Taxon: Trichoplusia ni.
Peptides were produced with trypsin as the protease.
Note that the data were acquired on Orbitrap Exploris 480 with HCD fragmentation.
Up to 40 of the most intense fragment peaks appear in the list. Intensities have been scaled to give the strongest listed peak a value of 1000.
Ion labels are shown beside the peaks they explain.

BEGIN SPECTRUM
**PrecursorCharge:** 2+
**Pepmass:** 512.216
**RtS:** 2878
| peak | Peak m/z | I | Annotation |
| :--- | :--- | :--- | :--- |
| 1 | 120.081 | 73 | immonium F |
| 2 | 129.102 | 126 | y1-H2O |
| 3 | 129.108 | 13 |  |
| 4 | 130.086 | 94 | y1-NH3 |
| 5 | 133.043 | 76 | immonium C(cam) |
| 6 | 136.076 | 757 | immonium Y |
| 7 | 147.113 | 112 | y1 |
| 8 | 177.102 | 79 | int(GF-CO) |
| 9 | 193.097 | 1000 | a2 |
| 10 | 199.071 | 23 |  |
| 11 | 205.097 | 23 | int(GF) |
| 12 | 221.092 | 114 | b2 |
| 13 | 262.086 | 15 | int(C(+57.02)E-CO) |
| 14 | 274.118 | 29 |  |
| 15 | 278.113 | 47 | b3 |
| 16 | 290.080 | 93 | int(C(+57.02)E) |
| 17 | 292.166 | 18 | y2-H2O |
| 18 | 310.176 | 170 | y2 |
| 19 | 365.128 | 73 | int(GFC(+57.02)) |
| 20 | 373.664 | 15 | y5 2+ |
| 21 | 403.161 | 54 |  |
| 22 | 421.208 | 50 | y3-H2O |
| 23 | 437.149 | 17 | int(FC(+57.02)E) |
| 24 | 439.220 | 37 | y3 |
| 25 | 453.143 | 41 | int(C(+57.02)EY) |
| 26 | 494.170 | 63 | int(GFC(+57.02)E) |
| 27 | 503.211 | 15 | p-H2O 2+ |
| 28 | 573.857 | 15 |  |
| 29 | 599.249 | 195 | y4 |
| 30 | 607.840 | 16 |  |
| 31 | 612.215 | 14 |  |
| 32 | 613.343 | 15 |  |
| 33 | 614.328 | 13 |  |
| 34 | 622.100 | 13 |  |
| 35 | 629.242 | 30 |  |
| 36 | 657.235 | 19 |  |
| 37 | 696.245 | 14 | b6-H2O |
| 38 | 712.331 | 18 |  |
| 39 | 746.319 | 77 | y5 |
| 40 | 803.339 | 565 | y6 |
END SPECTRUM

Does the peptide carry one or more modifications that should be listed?
Yes; carbamidomethylation on C5.

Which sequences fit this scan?
GYGFC(+57.02)EYK, 0.99

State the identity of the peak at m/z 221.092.
It is b2 at m/z 221.092: the first 2 residues (GY), charge 1+.

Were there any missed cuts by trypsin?
The peptide contains none.